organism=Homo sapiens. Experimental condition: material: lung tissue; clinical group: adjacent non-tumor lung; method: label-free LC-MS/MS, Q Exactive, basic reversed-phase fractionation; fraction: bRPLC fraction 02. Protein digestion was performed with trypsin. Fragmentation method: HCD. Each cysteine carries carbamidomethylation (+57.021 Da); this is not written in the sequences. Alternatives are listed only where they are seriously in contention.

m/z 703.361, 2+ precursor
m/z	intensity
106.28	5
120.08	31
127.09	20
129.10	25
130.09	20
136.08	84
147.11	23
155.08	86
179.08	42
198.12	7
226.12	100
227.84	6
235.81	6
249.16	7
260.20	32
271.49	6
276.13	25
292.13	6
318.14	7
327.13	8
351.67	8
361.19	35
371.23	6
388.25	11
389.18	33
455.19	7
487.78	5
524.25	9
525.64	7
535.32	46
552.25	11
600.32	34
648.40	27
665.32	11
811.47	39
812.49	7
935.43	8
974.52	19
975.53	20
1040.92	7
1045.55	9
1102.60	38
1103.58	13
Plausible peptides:
  [+43.0058]-YPGAYYIFQIK, probability 0.99
Mods: carbamylation on the N-terminus; Calculated mass: 1404.7078 Da; Share of listed intensity explained: 84%; Cleavages seen: 10 of 10; Protein's organism: Homo sapiens; Neutral mass: 1404.707 Da; Stretches of unproven order: none
Ion assignments: 120.08: immonium F, 127.09: PG-CO internal, 129.10: y1-H2O+, 130.09: y1-NH3+, 136.08: immonium Y, 147.11: y1+, 155.08: PG internal, 179.08: a1+, 226.12: PGA internal, 260.20: y2+, 276.13: a2+, 292.13: GAY internal, 327.13: YY internal, 371.23: y3-NH3+, 388.25: y3+, 389.18: PGAY internal, 455.19: GAYY internal, 487.78: y7++, 535.32: y4+, 600.32: y10++, 648.40: y5+, 665.32: PGAYYI internal, 811.47: y6+, 974.52: y7+, 975.53: y7+ isotope, 1045.55: y8+, 1102.60: y9+